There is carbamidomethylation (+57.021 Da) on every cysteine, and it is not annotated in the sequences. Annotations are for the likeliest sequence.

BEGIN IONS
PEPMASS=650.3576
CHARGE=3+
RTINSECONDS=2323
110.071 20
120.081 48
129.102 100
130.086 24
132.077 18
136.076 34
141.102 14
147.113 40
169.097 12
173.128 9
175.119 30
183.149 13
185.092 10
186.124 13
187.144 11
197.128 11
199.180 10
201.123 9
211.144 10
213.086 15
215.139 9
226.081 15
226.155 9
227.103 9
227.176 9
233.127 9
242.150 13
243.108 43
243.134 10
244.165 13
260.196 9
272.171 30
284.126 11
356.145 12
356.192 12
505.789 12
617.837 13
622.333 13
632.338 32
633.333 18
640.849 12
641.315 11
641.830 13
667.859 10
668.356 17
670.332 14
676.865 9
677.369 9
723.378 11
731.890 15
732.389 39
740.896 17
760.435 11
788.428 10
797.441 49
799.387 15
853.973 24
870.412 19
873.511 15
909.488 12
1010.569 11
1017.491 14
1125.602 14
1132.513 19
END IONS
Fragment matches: {"y1+ +R": 175.119, "y5+": 632.338, "y6+ +K": 760.435, "y7+ +L": 873.511, "y8+ +H": 1010.569, "y8++": 505.789, "y9+ +D": 1125.602, "y11++ +QV": 676.865, "y12++ +Q": 740.896, "y13++ +L": 797.441, "y14++ +L": 853.973, "b2+ +NQ": 243.108, "b3+ +L": 356.192, "y11-H2O++": 667.859, "y11-NH3++": 668.356, "y12-H2O++": 731.890, "y12-NH3++": 732.389, "y13-H2O++": 788.428, "y15-NH3++": 909.488, "b2-NH3+": 226.081, "imm(H)": 110.071, "y11++ M+1": 677.369}
Proposed peptide: NQLLQQVDHLKQEISR (prob. 99%)
Modifications: none | Calculated mass: 1948.0490 Da

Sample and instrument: The peptide ions were fragmented by HCD. These are synthetic peptides, not a digest.